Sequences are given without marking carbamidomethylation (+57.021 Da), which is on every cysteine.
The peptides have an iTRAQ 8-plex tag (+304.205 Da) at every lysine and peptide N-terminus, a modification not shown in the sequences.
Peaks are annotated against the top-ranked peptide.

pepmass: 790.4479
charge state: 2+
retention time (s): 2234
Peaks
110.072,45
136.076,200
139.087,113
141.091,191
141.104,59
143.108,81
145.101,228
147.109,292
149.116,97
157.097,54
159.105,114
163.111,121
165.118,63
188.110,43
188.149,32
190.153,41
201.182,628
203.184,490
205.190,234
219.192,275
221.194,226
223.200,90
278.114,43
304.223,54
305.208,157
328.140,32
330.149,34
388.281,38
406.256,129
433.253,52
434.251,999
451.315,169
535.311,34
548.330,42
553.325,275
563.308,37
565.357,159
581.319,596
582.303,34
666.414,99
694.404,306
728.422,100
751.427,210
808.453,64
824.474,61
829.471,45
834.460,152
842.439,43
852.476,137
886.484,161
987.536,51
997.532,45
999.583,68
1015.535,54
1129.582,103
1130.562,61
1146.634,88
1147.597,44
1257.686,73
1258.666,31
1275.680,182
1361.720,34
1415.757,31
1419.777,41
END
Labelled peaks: 136.08 = imm(Y), 278.11 = int(YN), 305.21 = tag ion, 406.26 = a1, 434.25 = b1, 451.32 = y1, 548.33 = y2-NH3, 553.33 = a2, 563.31 = b2-H2O, 565.36 = y2, 581.32 = b2, 666.41 = a3, 694.40 = b3, 728.42 = y3, 751.43 = b4, 824.47 = a5, 829.47 = y4, 834.46 = b5-H2O, 852.48 = b5, 886.48 = y5, 987.54 = a6, 997.53 = b6-H2O, 999.58 = y6, 1015.54 = b6, 1129.58 = b7, 1146.63 = y7
What it could be:
* EFLGTYNK (99%)
PTMs: only the fixed ones
Calculated monoisotopic mass: 1578.8867 Da
Bond coverage: 7 of 7
Organism: Capra hircus

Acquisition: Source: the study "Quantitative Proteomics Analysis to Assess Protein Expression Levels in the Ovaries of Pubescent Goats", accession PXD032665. The origin of the sample is Capra hircus. Sample details: strain: Anhui white goat; material: ovary; itraq mix: prepubertal and pubertal ovaries. The sample was digested using trypsin. The data come from Q Exactive HF.